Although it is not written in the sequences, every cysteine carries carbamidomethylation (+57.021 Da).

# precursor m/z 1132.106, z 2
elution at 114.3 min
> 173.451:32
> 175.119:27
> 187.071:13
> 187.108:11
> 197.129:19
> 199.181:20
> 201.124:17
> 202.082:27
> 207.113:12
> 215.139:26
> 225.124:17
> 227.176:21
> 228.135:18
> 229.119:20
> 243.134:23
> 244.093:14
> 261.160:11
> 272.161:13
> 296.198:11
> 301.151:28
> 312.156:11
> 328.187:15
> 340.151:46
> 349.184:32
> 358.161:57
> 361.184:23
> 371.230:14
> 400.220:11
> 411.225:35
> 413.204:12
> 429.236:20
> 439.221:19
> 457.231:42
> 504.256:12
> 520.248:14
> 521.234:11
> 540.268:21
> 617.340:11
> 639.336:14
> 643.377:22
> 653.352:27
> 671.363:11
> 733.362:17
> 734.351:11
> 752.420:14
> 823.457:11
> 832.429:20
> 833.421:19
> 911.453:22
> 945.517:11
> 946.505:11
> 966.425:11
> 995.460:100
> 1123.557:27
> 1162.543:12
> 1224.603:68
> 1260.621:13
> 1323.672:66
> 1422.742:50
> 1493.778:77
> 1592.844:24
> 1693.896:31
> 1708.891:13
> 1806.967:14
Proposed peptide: ELDVLTVAVVTKPFNFEGER
Conf.: 0.99
Alternative assignments: nothing close
Modifications: none
Calculated mass: 2262.1896 Da
Bond coverage: 13 of 19
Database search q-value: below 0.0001
From protein: Cell division protein FtsZ (ftsZ, D5RBA6)
Protein positions: 120-139
Measured neutral mass: 2262.197 Da
Fragment assignments:
- 175.119: y1 +R
- 361.184: y3 +GE
- 995.460: y8
- 1123.557: y9 +K
- 1224.603: y10 +T
- 1323.672: y11 +V
- 1422.742: y12 +V
- 1493.778: y13 +A
- 1592.844: y14 +V
- 1693.896: y15 +T
- 1806.967: y16 +L
- 243.134: b2 +EL
- 358.161: b3 +D
- 457.231: b4 +V
- 671.363: b6 +LT
- 225.124: b2-H2O
- 340.151: b3-H2O
- 439.221: b4-H2O
- 653.352: b6-H2O
- 752.420: b7-H2O
- 823.457: b8-H2O
- 215.139: a2
- 429.236: a4
- 187.071: EG internal
- 201.124: TV internal
- 229.119: LD internal
- 272.161: TVA internal
- 328.187: LDV internal
- 371.230: TVAV internal

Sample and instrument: Organism(s): Fusobacterium nucleatum subsp. nucleatum ATCC 23726. Recorded for this sample: strain: ATCC 23726; material: cells; genome: NZ_CP028109.1. Digestion protease: trypsin. The mass spectrometer used was Orbitrap Fusion, with HCD as the fragmentation method.